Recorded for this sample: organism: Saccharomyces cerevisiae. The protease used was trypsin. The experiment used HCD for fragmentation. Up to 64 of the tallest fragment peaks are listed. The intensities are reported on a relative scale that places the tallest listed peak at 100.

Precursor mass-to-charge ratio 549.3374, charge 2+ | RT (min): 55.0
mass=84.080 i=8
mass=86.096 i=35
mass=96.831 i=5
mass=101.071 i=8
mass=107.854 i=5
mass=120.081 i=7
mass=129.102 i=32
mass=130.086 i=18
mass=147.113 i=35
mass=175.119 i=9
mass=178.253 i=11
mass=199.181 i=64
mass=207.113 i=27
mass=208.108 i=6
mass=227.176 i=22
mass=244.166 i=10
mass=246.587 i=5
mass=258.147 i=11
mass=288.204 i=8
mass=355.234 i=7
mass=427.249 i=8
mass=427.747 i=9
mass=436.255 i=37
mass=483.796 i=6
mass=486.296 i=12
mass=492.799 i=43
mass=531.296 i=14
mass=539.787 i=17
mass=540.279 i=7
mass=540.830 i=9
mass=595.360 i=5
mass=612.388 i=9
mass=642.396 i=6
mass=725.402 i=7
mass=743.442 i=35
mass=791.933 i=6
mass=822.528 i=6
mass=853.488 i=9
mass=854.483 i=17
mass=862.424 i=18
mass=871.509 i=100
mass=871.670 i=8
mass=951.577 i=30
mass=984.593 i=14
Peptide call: LLQTRPLEK
How sure: very strong
Elemental formula: C49H88N14O14
Theoretical neutral mass: 1096.6604 Da
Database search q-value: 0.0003
Precursor neutral mass: 1096.660 Da
Labelled peaks:
y1: 147.113
y4: 486.296
y5: 642.396
y6: 743.442
y7: 871.509
y7^2: 436.255
y8: 984.593
y8^2: 492.799
b2: 227.176
b3: 355.234
b5: 612.388
b7: 822.528
b8: 951.577
y1-H2O: 129.102
y1-NH3: 130.086
y2-H2O: 258.147
y7-H2O: 853.488
y7-NH3: 854.483
y7-H2O^2: 427.249
y7-NH3^2: 427.747
y8-H2O^2: 483.796
b5-NH3: 595.360
a2: 199.181
parent-NH3^2: 540.830
Imm-K-NH3: 84.080
Imm-L/I: 86.096
Imm-Q: 101.071